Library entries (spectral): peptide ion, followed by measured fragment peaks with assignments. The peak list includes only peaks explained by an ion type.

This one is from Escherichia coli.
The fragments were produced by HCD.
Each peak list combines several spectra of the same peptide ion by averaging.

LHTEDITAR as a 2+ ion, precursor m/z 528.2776
74.061 5 immonium T
84.045 11 immonium E-H2O
86.097 26 immonium L/I
102.055 5 immonium E
110.072 64 immonium H
112.087 4 immonium R-NH3
158.092 6 y1-NH3
175.119 32 y1
223.155 25 a2
239.114 9 internal-HT
246.156 12 y2
251.150 100 b2
330.177 4 y3-NH3
347.203 4 y3
352.198 6 b3
460.288 21 y4
462.730 33 y8-H2O²⁺
471.735 22 y8²⁺
519.273 14 parent-H2O²⁺
575.315 11 y5
704.357 20 y6
787.394 11 y7-H2O
805.405 75 y7
Estimated confidence: near certain

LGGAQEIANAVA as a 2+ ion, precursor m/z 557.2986
84.045 8 immonium E-H2O
86.097 100 immonium L/I
87.056 21 immonium N
90.055 5 y1
101.071 9 immonium Q
102.055 6 immonium E
143.118 11 a2
171.113 15 b2
189.123 21 y2
228.134 5 b3
242.150 6 y3-H2O
271.177 5 a4
299.172 16 b4
371.195 5 internal-QEI
410.203 5 b5-NH3
427.229 7 b5
428.216 4 y5-NH3
538.262 6 b6-H2O
539.246 5 b6-NH3
641.360 4 a7
669.357 19 b7
740.393 19 b8
837.410 12 b9-NH3
854.436 23 b9
907.461 4 b10-H2O
908.447 8 b10-NH3
925.474 32 b10
Estimated confidence: near certain

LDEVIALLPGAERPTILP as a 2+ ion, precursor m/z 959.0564
185.165 5 internal-VI-CO
197.128 1 internal-TI-H2O
201.087 2 internal-AE
201.123 4 a2
213.160 3 internal-VI
215.139 5 internal-TI
229.118 9 b2
229.155 2 y2
245.077 3 internal-DE
284.196 2 internal-VIA
342.203 4 internal-EVI
344.145 8 internal-DEV
358.161 12 b3
397.282 2 internal-VIAL
411.298 2 internal-IALL
413.241 5 internal-EVIA
429.241 3 a4
439.220 1 b4-H2O
457.230 14 b4
570.316 5 b5
613.357 3 a6
623.341 3 b6-H2O
641.351 23 b6
696.445 2 y6
726.443 3 a7
736.425 2 b7-H2O
754.435 15 b7
867.519 2 b8
953.543 5 y9
1033.568 1 y10-NH3
1050.594 100 y10
1163.679 21 y11
1276.767 11 y12
1347.803 13 y13
1460.885 6 y14
Estimated confidence: near certain